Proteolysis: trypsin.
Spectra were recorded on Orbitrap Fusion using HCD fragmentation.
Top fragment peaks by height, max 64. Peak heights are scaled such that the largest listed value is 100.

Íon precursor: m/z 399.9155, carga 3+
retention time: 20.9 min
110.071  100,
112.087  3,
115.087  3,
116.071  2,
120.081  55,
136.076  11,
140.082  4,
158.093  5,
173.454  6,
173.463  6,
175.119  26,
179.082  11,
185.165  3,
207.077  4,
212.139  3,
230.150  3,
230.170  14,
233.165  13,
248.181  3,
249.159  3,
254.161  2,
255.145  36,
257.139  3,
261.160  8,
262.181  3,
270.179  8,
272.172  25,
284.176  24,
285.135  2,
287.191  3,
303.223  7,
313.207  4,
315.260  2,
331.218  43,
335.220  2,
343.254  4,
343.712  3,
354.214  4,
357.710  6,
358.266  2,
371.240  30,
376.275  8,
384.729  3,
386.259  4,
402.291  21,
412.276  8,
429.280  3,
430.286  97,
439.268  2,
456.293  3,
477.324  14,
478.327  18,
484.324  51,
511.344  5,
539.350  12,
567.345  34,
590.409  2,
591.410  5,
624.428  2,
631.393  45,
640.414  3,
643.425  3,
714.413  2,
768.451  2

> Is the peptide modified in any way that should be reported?
Yes, a TMT 6/10/11-plex tag on the N-terminus.

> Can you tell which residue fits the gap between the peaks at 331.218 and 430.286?
A difference of 99.068 is observed; it matches valine (V), residue mass 99.068.

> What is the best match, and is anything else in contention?
[TMT6plex]-TVHFIVPR (0.99)

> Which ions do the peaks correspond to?
175.119: y1, 272.172: y2, 371.240: y3, 484.324: y4, 631.393: y5, 768.451: y6, 384.729: y6^2+, 331.218: b1, 430.286: b2, 567.345: b3, 284.176: b3^2+, 714.413: b4, 357.710: b4^2+, 158.093: y1-NH3, 254.161: y2-H2O, 255.145: y2-NH3, 354.214: y3-NH3, 412.276: b2-H2O, 303.223: a1, 402.291: a2, 539.350: a3, 233.165: internal-FI-CO, 257.139: internal-HF-CO, 261.160: internal-FI, 285.135: internal-HF, 110.071: immonium H, 112.087: immonium R-NH3, 120.081: immonium F, 230.170: intact tag

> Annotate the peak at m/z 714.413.
At m/z 714.413: b4, corresponding to the first 4 residues (TVHF), charge 1+.

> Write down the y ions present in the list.
y1, y2, y3, y4, y5 and y6.

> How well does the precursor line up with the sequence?
Calculation gives m/z 399.9150, hence an error of +1.2 ppm.

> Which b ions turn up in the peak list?
b1, b2, b3 and b4.